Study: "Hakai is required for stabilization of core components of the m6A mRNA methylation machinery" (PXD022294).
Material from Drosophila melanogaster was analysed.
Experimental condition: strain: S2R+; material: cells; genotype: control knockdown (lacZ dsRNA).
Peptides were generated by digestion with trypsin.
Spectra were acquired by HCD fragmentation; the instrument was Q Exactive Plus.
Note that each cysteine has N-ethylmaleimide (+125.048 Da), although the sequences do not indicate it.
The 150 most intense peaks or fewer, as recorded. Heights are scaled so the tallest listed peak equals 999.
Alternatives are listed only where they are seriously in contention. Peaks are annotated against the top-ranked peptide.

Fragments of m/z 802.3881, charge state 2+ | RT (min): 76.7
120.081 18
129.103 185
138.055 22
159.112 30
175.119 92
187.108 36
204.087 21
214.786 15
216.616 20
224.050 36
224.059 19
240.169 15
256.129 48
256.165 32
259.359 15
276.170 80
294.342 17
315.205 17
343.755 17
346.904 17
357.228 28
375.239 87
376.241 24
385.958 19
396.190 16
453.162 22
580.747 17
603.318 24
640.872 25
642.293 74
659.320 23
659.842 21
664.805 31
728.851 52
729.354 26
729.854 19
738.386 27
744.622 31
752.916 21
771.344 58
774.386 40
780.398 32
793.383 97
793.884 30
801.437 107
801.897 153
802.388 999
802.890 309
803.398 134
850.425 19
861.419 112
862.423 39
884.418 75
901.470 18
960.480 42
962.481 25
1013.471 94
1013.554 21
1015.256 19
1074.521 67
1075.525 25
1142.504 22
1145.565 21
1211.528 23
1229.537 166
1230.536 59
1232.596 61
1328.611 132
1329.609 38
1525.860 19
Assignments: 120.081 (Imm-F) | 175.119 (y1) | 276.170 (b2) | 357.228 (b3-H2O) | 375.239 (b3) | 376.241 (b3 M+1) | 642.293 (y6) | 664.805 (y12²⁺) | 728.851 (y13²⁺) | 729.354 (y13²⁺ M+1) | 729.854 (y13²⁺ M+2) | 771.344 (y7) | 793.383 (precursor-H2O²⁺) | 793.884 (precursor-H2O²⁺ M+1) | 802.388 (precursor²⁺) | 802.890 (precursor²⁺ M+1) | 803.398 (precursor²⁺ M+2) | 884.418 (y8) | 962.481 (b8) | 1013.471 (y9) | 1142.504 (y10) | 1211.528 (y11-H2O) | 1229.537 (y11) | 1230.536 (y11 M+1) | 1328.611 (y12) | 1329.609 (y12 M+1)
Proposed sequence: FKVSEELEGESGHR (confident)
PTMs: none
Chemical formula: C68H106N20O25
Precursor error: -1.3 ppm
Share of listed intensity explained: 63%
Protein match: Krueppel target at 95D, isoform A (Pacs, Q9VCE7)
Position in protein: 408-421
Neutral mass: 1602.762 Da
Apparently also in the isolation window: SVSVSANVSGNVSGNAR [z=2] - 187.108 (b2) | 603.318 (y6) | 774.386 (y8) | 861.419 (y9) | 960.480 (y10) | 1074.521 (y11) | 1145.565 (y12) | 1232.596 (y13)